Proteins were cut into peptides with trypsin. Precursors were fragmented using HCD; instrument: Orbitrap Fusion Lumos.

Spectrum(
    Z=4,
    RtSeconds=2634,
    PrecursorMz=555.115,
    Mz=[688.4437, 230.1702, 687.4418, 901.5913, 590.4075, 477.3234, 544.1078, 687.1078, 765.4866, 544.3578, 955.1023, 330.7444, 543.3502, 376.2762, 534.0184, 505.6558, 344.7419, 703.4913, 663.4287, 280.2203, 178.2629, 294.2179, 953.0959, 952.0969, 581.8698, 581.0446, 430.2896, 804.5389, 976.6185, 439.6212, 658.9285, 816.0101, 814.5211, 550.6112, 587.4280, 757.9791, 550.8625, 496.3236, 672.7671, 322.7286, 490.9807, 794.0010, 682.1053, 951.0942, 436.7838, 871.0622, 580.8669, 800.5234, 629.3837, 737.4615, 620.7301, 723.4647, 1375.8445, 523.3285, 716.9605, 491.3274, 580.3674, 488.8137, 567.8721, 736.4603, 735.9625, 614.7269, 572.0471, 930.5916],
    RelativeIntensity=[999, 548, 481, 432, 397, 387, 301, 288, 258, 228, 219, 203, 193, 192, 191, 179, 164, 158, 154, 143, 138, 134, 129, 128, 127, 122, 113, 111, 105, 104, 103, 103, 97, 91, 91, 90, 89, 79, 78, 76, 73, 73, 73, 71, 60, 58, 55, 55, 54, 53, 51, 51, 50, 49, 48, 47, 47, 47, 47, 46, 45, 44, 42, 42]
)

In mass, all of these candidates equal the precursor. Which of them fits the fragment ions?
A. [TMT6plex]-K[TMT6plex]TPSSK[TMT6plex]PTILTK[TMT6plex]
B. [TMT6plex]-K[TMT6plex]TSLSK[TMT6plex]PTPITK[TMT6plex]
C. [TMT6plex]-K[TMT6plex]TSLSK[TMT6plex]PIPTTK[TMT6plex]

Answer: A

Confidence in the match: confident
Marked peaks:
| m/z | ion |
|---|---|
| 230.1702 | cleaved tag |
| 901.5913 | y6 |
| 590.4075 | y3 |
| 477.3234 | y2 |
| 765.4866 | y10^2 |
| 543.3502 | b9^3 |
| 376.2762 | y1 |
| 505.6558 | b8^3 |
| 344.7419 | b2^2 |
| 703.4913 | y4 |
| 294.2179 | b1^2 |
| 581.0446 | b10^3 |
| 804.5389 | y5 |
| 439.6212 | b6^3 |
| 658.9285 | b6^2 |
| 816.0101 | y11^2 |
| 814.5211 | b9^2 |
| 550.6112 | p-18^4 |
| 587.4280 | b1 |
| 757.9791 | b8^2 |
| 550.8625 | p-17^4 |
| 436.7838 | b4^2 |
| 871.0622 | b10^2 |
| 629.3837 | internal PSSK[TMT6plex] |
| 716.9605 | y9^2 |
| 614.7269 | b11^3 |